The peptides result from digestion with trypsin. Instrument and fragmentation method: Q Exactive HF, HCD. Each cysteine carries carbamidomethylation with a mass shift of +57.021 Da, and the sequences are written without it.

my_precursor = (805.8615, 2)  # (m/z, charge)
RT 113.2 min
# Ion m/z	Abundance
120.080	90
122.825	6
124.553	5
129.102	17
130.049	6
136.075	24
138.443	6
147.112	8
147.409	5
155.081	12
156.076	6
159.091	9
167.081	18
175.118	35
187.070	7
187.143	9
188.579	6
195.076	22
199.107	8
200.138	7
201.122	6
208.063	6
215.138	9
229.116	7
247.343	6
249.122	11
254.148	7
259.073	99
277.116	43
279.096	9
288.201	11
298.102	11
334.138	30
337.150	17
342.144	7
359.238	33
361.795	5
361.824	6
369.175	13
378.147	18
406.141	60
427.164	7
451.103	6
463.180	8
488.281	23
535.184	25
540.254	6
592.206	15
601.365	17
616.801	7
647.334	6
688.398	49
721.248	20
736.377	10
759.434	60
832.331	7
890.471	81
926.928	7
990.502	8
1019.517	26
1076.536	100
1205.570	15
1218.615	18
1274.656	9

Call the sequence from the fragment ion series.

For the precursor at m/z 805.8615 in charge state 2+, the neutral mass is 1609.708 Da.

y ladder, read from the C-terminal end, beginning with water plus a proton (19.018):
y1 175.118: +156.100 = R
y2 288.201: +113.083 = L/I
y3 359.238: +71.037 = A
y4 488.281: +129.043 = E
y5 601.365: +113.084 = L/I
y6 688.398: +87.033 = S
y7 759.434: +71.036 = A
y8 890.471: +131.037 = M
y9 1019.517: +129.046 = E
y10 1076.536: +57.019 = G
y11 1205.570: +129.034 = E
MH+ minus the last y ion: 405.15 = an unread stretch

Stepping through the b ions from the N-terminus, beginning from a proton (1.007):
b2 259.073: +258.066 = maybe E + E
b3 406.141: +147.068 = F
b4 535.184: +129.043 = E
b5 592.206: +57.022 = G
b6 721.248: +129.042 = E

These singly charged ions give only part of the sequence: [258.066]FEGEMASLEALR. Leu and Ile weigh the same, so both are written L.

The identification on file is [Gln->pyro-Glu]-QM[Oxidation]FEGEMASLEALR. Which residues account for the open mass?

- [Gln->pyro-Glu]-QM[Oxidation]: calculated 258.067, observed 258.066
Whole peptide: calculated 1609.712 Da, measured 1609.708.

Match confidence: 99%
What each peak is: 120.080 is Imm-F | 175.118 is y1 | 187.070 is internal EG | 195.076 is b2-CH4SO | 201.122 is internal SL | 249.122 is internal FE-CO | 259.073 is b2 | 277.116 is internal FE | 288.201 is y2 | 334.138 is internal FEG | 342.144 is b3-CH4SO | 359.238 is y3 | 378.147 is a3 | 406.141 is b3 | 463.180 is internal FEGE | 488.281 is y4 | 535.184 is b4 | 592.206 is b5 | 601.365 is y5 | 688.398 is y6 | 721.248 is b6 | 759.434 is y7 | 890.471 is y8 | 1019.517 is y9 | 1076.536 is y10 | 1205.570 is y11